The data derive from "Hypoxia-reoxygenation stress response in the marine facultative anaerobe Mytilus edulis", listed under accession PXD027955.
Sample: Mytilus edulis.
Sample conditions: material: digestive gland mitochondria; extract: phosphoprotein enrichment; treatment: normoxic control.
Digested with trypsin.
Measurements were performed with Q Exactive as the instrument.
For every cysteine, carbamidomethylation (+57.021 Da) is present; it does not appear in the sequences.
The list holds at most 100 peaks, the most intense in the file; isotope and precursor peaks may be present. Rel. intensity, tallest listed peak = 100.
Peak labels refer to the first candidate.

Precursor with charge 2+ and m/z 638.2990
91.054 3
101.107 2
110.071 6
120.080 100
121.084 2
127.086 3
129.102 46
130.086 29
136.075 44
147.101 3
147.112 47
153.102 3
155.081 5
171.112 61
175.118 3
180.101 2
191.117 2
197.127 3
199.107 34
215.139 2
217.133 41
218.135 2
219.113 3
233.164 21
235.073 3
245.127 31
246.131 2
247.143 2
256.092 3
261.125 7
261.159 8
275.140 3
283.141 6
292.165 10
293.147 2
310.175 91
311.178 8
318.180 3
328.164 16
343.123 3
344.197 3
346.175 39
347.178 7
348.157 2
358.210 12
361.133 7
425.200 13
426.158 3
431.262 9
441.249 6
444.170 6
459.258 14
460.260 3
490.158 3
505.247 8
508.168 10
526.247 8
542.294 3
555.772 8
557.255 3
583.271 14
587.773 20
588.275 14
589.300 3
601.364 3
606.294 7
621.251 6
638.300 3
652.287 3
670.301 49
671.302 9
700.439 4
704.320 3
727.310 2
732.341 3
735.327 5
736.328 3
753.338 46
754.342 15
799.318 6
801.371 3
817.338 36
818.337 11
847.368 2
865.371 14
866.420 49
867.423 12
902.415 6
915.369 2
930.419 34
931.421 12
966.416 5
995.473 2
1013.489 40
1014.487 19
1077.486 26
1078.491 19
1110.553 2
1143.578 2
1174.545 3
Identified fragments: y1 +K = 147.11, y2 +Y = 310.18, y3 +D = 425.20, y4 +T = 526.25, y5 +G = 583.27, y6 +S = 670.30, y7 +M[+15.9949] = 817.34, y8 +L = 930.42, y9 +F = 1077.49, y10 +P = 1174.55, y10++ = 587.77, b2 +TP = 199.11, b3 +F = 346.18, b4 +L = 459.26, b5 +M[+15.9949] = 606.29, b9 = 966.42, y1-H2O = 129.10, y1-NH3 = 130.09, y2-H2O = 292.17, y2-NH3 = 293.15, y6-H2O = 652.29, y7-CH4SO = 753.34, y7-H2O = 799.32, y8-CH4SO = 866.42, y9-CH4SO = 1013.49, y10-CH4SO++ = 555.77, b3-H2O = 328.16, b4-H2O = 441.25, b5-CH4SO = 542.29, b7-H2O = 732.34, b9-CH4SO = 902.42, a2 = 171.11, a3 = 318.18, a4 = 431.26, p++ = 638.30, internal-PF-CO = 217.13, internal-FL-CO = 233.16, internal-M[+15.9949]S = 235.07, internal-PF = 245.13, internal-LM[+15.9949] = 261.13, internal-FL = 261.16, internal-LM[+15.9949]S = 348.16, internal-PFL = 358.21, internal-SGTD = 361.13, internal-PFLM[+15.9949] = 505.25, Imm-K = 101.11, Imm-F = 120.08, Imm-Y = 136.08, Imm-F isotope = 121.08, internal-PF-CO isotope = 218.14, internal-PF isotope = 246.13, y2 isotope = 311.18, b3 isotope = 347.18, b4 isotope = 460.26, y10++ isotope = 588.28, y6 isotope = 671.30, y7-CH4SO isotope = 754.34, y7 isotope = 818.34, y8-CH4SO isotope = 867.42, y8 isotope = 931.42, y9-CH4SO isotope = 1014.49, y9 isotope = 1078.49
Leading candidate: TPFLM[+15.9949]SGTDYK, probability 0.99
PTMs: oxidation on M5
Molecular formula: C57H86N12O19S
Share of listed intensity explained: 89%
Protein match: acetyl-CoA C-acyltransferase (MEDL_21777, A0A8S3RL88)
Taxon: Mytilus edulis